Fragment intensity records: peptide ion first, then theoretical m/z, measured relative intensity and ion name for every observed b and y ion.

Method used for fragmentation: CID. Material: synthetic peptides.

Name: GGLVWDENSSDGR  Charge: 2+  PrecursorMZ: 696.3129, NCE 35
228.13 9 b3
232.14 6 y2
327.20 15 b4
347.17 6 y3
434.20 9 y4
513.28 20 b5
521.23 12 y5
533.22 7 y9++
582.75 22 y10++
628.31 9 b6
635.27 15 y6
639.29 6 y11++
667.80 7 y12++
757.35 5 b7
764.32 16 y7
871.39 18 b8
879.34 48 y8
958.43 12 b9
1045.46 2 b10
1065.42 100 y9
1160.49 5 b11
1164.49 5 y10
1217.51 2 b12

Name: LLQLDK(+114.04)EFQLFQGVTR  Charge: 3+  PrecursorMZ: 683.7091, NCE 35
227.18 12 b2
276.17 17 y2
280.66 2 y5++
354.20 9 y6++
355.23 26 b3
375.24 9 y3
410.74 8 y7++
432.26 66 y4
468.32 14 b4
474.77 9 y8++
548.30 19 y9++
551.30 7 b8++
560.32 67 y5
583.34 15 b5
612.82 7 y10++
615.33 45 b9++
671.87 62 b10++
707.38 93 y6
733.89 20 y11++
745.41 24 b11++
791.40 40 y12++
809.44 18 b12++
820.47 53 y7
825.48 11 b6
837.95 5 b13++
847.95 100 y13++
887.48 8 b14++
911.98 52 y14++
938.00 3 b15++
948.53 7 y8
954.53 13 b7
968.52 10 y15++
1095.59 2 y9
1101.59 10 b8
1229.65 6 b9
1342.74 6 b10

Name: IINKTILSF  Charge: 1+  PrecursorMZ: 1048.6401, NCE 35
341.22 3 b3
469.31 13 b4
570.36 34 b5
580.33 2 y5
683.45 42 b6
708.43 6 y6
796.53 100 b7
822.47 13 y7
883.56 74 b8